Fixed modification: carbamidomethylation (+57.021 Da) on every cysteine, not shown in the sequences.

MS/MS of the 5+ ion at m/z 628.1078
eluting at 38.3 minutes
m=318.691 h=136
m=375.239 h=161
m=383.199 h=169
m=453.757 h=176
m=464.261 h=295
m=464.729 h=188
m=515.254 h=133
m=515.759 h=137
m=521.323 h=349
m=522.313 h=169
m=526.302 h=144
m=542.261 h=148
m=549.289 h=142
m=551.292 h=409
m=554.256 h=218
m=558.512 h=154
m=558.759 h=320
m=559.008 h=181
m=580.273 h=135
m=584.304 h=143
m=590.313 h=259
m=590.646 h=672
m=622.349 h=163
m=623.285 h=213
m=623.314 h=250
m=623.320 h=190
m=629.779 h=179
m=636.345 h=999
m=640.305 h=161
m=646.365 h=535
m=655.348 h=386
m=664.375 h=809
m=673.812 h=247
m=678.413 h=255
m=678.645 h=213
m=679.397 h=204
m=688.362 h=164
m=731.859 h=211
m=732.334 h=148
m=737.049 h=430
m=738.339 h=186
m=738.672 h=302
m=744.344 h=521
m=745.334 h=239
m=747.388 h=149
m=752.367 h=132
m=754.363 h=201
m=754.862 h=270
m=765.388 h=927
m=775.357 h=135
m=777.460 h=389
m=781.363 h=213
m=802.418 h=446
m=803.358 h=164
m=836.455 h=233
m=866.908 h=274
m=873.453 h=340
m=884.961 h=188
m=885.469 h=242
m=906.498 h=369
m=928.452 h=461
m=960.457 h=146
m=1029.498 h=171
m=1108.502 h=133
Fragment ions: 383.199 [y6^2], 453.757 [b8^2], 464.261 [b4], 464.729 [y7^2], 515.254 [y8^2], 515.759 [y8^2 M+1], 521.323 [y4], 551.292 [b5], 623.285 [y10^2], 636.345 [y5], 640.305 [y15^3], 646.365 [b6-18], 664.375 [b6], 673.812 [y11^2], 738.339 [y12^2], 744.344 [y18^3], 747.388 [y6-18], 765.388 [y6], 777.460 [b7], 866.908 [y14^2], 906.498 [b8], 928.452 [y7], 1029.498 [y8]
Candidates:
1. VNIHSLIEPTNWKEETSETYEDFAKR [secure, 99%]
Mods: none; Chemical formula: C139H210N36O47; Calculated monoisotopic mass: 3135.5149 Da; Error: -3.9 ppm; Explained intensity: 47%; Bonds covered: 15 of 25; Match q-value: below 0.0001; Measured neutral mass: 3135.503 Da

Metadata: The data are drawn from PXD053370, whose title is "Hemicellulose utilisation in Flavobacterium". Sample organism: Flavobacterium sp. F52. Sample details: strain: DSM2064 (UW101); material: whole cells; medium: minimal A medium with glucose. The protease used was trypsin. These spectra were measured on Orbitrap Fusion.